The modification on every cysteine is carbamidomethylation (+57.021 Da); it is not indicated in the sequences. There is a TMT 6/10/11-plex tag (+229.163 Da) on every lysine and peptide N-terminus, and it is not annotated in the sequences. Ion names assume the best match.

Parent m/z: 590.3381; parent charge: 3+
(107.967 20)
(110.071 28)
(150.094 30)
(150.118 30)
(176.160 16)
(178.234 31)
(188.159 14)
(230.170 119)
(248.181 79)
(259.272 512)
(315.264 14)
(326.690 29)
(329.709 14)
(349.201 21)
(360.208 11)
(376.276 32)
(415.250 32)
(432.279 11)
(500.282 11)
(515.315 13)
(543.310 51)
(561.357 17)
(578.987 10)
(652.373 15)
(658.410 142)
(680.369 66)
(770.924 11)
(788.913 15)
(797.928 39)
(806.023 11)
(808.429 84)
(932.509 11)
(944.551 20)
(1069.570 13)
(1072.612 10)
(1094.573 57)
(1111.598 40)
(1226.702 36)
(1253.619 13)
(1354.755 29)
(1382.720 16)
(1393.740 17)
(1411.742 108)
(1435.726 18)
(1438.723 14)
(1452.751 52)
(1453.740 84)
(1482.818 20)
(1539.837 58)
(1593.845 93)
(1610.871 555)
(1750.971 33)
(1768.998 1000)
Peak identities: 110.071 -> H immonium | 230.170 -> cleaved tag | 329.709 -> y4++ | 376.276 -> y1 | 415.250 -> b2 | 515.315 -> a3 | 543.310 -> b3 | 561.357 -> y3 | 652.373 -> a4 | 658.410 -> y4 | 680.369 -> b4 | 808.429 -> b5 | 944.551 -> y6-NH3 | 1072.612 -> y7-NH3 | 1094.573 -> b7-NH3 | 1111.598 -> b7 | 1226.702 -> y8 | 1354.755 -> y9 | 1393.740 -> b10 | 1482.818 -> y10 | 1768.998 -> prec
Candidate: GQQHQFRPGQK
Conf.: 0.99
Calculated mass: 1767.9898 Da | Precursor error: +1.5 ppm | Intensity explained: 48% | Source protein: Uncharacterized protein YjzC (yjzC, O34585) | Observed mass: 1767.992 Da

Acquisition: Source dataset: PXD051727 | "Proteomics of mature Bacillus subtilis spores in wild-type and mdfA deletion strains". Sampled organism(s): Bacillus subtilis PY79. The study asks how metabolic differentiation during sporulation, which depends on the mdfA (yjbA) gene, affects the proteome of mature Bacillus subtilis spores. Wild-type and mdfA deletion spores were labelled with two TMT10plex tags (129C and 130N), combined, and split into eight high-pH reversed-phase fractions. The sample: strain: PY79; material: mature spores; extract: high pH reversed-phase peptide fraction; fraction: 6. Cleavage enzyme: trypsin. The instrument was Orbitrap Fusion.